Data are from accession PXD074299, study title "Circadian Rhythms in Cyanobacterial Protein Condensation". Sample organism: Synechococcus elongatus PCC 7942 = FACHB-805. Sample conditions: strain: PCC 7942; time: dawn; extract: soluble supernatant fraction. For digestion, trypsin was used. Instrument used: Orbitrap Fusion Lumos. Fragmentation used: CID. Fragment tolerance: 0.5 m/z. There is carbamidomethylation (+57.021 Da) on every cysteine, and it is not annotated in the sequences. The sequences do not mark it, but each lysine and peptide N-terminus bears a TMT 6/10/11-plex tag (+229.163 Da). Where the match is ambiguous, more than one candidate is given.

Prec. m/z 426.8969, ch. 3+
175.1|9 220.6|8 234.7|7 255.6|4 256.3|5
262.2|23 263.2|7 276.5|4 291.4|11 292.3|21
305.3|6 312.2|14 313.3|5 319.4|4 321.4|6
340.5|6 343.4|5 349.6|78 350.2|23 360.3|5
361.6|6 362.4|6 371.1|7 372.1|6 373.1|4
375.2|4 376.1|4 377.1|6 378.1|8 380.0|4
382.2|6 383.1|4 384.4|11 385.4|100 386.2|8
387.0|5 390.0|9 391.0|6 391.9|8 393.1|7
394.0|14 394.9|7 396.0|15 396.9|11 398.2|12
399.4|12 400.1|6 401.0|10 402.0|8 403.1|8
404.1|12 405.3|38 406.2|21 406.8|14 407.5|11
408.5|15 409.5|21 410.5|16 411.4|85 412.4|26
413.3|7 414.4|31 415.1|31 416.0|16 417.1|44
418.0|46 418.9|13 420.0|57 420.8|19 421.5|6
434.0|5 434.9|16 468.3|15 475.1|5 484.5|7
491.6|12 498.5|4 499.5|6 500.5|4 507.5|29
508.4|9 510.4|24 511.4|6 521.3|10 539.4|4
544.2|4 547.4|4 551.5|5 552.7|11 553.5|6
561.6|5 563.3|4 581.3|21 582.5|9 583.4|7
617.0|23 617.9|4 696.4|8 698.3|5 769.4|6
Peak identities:
y1 175.1
y2 312.2
y3 411.4
y4 510.4
y5 581.3
y5²⁺ 291.4
y6 696.4
b2 468.3
b3²⁺ 292.3
b4 698.3
b4²⁺ 349.6
b5 769.4
b5²⁺ 385.4
b6²⁺ 434.9
y3 isotope 412.4
y4 isotope 511.4
y5 isotope 582.5
Best match: THDDAVVHR
Probability correct: 99%
Intensity explained: 33%
Observed mass: 1277.669 Da